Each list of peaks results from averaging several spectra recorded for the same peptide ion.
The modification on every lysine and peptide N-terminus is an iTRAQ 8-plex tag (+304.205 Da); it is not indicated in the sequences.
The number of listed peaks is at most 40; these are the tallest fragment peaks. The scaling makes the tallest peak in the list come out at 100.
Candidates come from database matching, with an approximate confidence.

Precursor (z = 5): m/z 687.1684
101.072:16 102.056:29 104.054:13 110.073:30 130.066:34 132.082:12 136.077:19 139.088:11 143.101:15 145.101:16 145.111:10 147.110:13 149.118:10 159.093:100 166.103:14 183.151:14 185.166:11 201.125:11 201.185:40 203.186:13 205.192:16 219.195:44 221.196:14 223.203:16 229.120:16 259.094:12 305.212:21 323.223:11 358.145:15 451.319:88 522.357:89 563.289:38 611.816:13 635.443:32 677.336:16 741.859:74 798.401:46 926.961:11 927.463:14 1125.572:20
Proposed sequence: PGWVEHDPMEIWATQSSTLVEVLAK (confidence 0.90)
Modified residues: only the fixed ones
Chemical formula: C142[13C]14H243N37[15N]2O45S
Theoretical neutral mass: 3430.8056 Da
Intensity explained: 67%
Bond coverage: 9 of 24
What each peak is: {"451.319": "y1", "522.357": "y2", "635.443": "y3", "1125.572": "b7", "563.289": "b7++", "611.816": "b8++", "677.336": "b9++", "741.859": "b10++", "798.401": "b11++", "926.961": "b13++", "201.125": "VE-CO internal", "229.120": "VE internal", "358.145": "PME internal", "101.072": "Q immonium", "102.056": "E immonium", "104.054": "M immonium", "110.073": "H immonium", "159.093": "W immonium", "305.212": "cleaved tag", "927.463": "b13++ M+1"}

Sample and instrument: The sample was prepared from Escherichia coli. Fragmentation used: HCD.